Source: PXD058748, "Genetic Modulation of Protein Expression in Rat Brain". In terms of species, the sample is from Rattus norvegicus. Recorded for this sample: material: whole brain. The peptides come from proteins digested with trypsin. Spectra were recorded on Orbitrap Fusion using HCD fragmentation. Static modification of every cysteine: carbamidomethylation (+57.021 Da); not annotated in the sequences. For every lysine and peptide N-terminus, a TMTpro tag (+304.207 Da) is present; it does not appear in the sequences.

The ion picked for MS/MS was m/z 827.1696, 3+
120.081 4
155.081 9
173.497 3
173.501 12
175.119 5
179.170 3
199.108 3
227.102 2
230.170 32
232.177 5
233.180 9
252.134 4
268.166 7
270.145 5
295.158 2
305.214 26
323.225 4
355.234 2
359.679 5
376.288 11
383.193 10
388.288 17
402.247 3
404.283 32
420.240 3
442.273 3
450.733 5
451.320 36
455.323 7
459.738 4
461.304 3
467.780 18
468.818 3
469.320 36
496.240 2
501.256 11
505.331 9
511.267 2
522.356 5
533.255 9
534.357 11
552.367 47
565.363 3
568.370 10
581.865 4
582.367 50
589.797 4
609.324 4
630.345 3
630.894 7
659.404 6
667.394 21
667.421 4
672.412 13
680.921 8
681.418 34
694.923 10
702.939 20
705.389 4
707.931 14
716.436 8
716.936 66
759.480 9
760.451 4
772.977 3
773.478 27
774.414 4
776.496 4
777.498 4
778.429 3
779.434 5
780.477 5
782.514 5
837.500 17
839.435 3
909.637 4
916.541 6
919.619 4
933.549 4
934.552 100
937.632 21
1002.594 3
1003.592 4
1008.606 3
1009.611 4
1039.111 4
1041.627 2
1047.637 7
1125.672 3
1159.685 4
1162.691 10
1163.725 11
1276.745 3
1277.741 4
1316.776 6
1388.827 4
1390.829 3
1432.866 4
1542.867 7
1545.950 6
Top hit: VTKPEPTALPGLDTK
P(correct): 99%
Other possibilities: none
Monoisotopic mass: 2478.4879 Da; Error: -0.4 ppm; Explained intensity: 68%; Cleavages seen: 13 of 14; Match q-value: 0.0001; Protein match: E3 ubiquitin-protein ligase HERC2 (Herc2, A0A0G2JUC9); Location: 748-762; Observed mass: 2478.487 Da; Order taken from the database: P4-E5
Peaks accounted for:
mz,ion
155.081,internal PG
199.108,internal PT
227.102,internal PE
252.134,internal PTA-H2O
268.166,internal LPG
270.145,internal PTA
305.214,tag ion
376.288,a1
383.193,internal PGLD
404.283,b1
451.320,y1
467.780,y6²⁺
469.320,b3²⁺
496.240,internal PEPTA
505.331,b2
534.357,y2-H2O
552.367,y2
582.367,b5²⁺
609.324,internal PEPTAL
630.894,b6²⁺
659.404,internal KPE
667.394,y3
672.412,b7-H2O²⁺
681.418,b7²⁺
707.931,b8-H2O²⁺
716.936,b8²⁺
760.451,internal TKPE
773.478,b9²⁺
780.477,y4
837.500,y5
909.637,a3
916.541,y6-H2O
919.619,b3-H2O
934.552,y6
937.632,b3
1047.637,y7
1163.725,b5
1316.776,y10
1432.866,b8
1542.867,y12
1545.950,b9